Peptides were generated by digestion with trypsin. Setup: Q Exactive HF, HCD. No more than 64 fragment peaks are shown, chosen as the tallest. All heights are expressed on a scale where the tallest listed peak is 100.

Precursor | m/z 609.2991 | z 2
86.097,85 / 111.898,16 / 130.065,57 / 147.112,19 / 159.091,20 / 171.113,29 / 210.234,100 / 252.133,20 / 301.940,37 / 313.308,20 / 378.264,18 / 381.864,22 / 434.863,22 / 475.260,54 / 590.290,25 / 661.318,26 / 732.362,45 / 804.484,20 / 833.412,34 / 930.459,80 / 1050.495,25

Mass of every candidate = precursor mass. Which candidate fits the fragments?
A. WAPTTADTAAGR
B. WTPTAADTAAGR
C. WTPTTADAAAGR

B, WTPTAADTAAGR. Per candidate, the matched b and y ions number 3 for A, 6 for B and 3 for C.

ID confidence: near certain, 99%
Fragment assignments: {"y5+": 475.260, "y6+ +D": 590.290, "y7+ +A": 661.318, "y8+ +A": 732.362, "y9+ +T": 833.412, "y10+ +P": 930.459, "immonium W": 159.091}